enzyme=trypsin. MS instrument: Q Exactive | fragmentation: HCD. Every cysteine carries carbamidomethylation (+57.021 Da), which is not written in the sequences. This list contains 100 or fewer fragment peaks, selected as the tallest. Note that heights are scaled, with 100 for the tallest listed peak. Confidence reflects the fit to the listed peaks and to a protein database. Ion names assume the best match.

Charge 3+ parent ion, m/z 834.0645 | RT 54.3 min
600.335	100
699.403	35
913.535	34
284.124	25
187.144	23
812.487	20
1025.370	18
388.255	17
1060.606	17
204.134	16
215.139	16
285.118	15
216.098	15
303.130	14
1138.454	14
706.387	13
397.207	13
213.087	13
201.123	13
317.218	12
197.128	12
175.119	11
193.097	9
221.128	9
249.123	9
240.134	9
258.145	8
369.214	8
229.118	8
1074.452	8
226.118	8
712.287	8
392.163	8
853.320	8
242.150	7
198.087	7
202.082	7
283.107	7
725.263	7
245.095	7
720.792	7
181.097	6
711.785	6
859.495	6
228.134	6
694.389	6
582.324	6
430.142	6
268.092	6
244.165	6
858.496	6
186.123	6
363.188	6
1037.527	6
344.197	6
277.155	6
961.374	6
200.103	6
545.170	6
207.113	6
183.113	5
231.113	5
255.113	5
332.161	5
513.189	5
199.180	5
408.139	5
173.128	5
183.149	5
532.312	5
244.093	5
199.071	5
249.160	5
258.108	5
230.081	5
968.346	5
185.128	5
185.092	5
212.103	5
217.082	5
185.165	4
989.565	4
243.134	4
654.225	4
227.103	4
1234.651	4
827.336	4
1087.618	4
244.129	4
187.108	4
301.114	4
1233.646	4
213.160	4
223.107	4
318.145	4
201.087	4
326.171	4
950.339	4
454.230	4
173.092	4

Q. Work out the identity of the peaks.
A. 204.13 y2, 317.22 y3, 388.26 y4, 600.34 y6, 699.40 y7, 812.49 y8, 913.54 y9, 1060.61 y10, 245.10 b2, 392.16 b3, 654.23 b5, 725.26 b6, 853.32 b7, 968.35 b8, 1025.37 b9, 1138.45 b10, 186.12 y2-H2O, 187.11 y2-NH3, 582.32 y6-H2O, 181.10 b2-CH4SO, 950.34 b8-H2O, 961.37 b9-CH4SO, 1074.45 b10-CH4SO, 240.13 int GIS-H2O, 242.15 int ALG, 258.15 int GIS, 284.12 int PDA, 285.12 int SNT-H2O, 301.11 int QDG, 303.13 int SNT, 397.21 int PDAL, 454.23 int PDALG

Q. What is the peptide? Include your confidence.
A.
  M(+15.99)PFM(+15.99)DAQDGISNTFTIVPDALGK [99%]

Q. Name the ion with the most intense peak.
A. m/z: 600.335 | Ion: y6 | Description: the last 6 residues (PDALGK), charge 1+

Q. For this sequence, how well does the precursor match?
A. Computed m/z 834.0627, giving +2.2 ppm error.